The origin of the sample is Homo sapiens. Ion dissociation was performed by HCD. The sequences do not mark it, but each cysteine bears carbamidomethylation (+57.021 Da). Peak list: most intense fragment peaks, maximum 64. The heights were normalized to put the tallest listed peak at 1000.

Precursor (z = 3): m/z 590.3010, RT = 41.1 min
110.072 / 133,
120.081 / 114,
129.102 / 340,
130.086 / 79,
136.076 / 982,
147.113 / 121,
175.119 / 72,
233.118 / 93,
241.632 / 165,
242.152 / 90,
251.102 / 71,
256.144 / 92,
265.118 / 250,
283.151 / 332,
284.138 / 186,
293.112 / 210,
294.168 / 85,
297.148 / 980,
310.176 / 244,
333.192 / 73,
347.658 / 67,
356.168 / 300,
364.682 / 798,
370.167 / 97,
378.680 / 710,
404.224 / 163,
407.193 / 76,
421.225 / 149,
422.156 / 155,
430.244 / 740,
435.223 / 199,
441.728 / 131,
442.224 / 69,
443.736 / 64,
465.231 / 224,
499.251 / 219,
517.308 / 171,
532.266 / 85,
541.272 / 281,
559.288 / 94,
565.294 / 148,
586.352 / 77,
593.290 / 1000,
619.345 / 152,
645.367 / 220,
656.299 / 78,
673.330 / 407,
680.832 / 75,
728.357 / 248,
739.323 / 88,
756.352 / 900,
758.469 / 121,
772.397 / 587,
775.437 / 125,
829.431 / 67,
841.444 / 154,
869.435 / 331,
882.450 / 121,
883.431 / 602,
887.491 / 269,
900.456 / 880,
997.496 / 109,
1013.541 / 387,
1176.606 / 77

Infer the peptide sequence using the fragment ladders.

The precursor at m/z 590.3010, charge 3+, has a neutral mass of 1767.881 Da.

With water plus a proton (19.018) as the starting point, the y ladder from the C-terminus reads:
y1 147.113: +128.095 = K
y2 333.192: +186.079 = W
y3 430.244: +97.052 = P
y4 559.288: +129.044 = E
y5 673.330: +114.042 = N
y6 772.397: +99.067 = V
y7 900.456: +128.059 = Q
y8 1013.541: +113.085 = L/I
y9 1176.606: +163.065 = Y
From the last y ion up to MH+: 592.28 = an unresolved gap

b series, read from the N-terminus, starting from a proton (1.007):
b2 294.168: +293.161 = a gap, perhaps H + R
b4 465.231: +171.063 = a gap, perhaps G + N
b5 593.290: +128.059 = Q
b6 756.352: +163.062 = Y
b7 869.435: +113.083 = L/I
b8 997.496: +128.061 = Q

These steps get as far as {293.161}{171.063}QYLQVNEPWK, leaving the gaps open. L stands for leucine or isoleucine, which have the same mass.

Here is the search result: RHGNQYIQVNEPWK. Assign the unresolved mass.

293.161 Da is RH, whose residues add up to 293.160.
171.063 Da is GN, whose residues add up to 171.064.
The peptide's calculated mass is 1767.881 Da.

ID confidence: 0.99
Annotated peaks: imm. H 110.072, y1-H2O 129.102, y1-NH3 130.086, imm. Y 136.076, y1 147.113, b4(2+) 233.118, int(IQ) 242.152, int(PW-CO) 256.144, int(PW) 284.138, b2 294.168, b5(2+) 297.148, y2 333.192, b6-NH3(2+) 370.167, b6(2+) 378.680, y3 430.244, b7(2+) 435.223, y7-H2O(2+) 441.728, b4 465.231, b8(2+) 499.251, y4-H2O 541.272, y4 559.288, a5 565.294, b5 593.290, y5-NH3 656.299, y5 673.330, a6 728.357, b6-NH3 739.323, b6 756.352, y6 772.397, a7 841.444, b7 869.435, y7-H2O 882.450, y7-NH3 883.431, y7 900.456, b8 997.496, y8 1013.541, y9 1176.606